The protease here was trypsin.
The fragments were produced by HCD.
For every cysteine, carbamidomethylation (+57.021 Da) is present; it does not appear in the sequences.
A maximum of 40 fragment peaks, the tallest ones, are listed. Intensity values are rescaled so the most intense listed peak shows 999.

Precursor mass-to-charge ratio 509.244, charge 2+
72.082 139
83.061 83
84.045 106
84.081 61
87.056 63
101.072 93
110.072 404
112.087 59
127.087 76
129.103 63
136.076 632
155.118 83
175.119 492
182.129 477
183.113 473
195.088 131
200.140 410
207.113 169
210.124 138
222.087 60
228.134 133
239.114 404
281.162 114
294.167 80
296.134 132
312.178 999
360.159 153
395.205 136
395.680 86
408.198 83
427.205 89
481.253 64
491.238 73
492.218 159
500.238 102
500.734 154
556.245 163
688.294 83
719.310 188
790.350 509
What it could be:
#1 QVAYEDHR, probability 0.99
Modified residues: none
Molecular formula: C43H64N14O15
Calculated monoisotopic mass: 1016.4676 Da
Share of listed intensity explained: 64%
Bonds covered: 6 of 7
Stretches of unproven order: Q1-V2
Matched peaks:
72.082  imm V
84.045  imm E-H2O
101.072  a1
110.072  imm H
112.087  imm R-NH3
136.076  imm Y
175.119  y1
200.140  a2
210.124  b2-H2O
228.134  b2
281.162  b3-H2O
294.167  y2-H2O
312.178  y2
360.159  y5++
395.680  y6++
427.205  y3
500.238  precursor-H2O++
556.245  y4
688.294  b6-H2O
719.310  y5
790.350  y6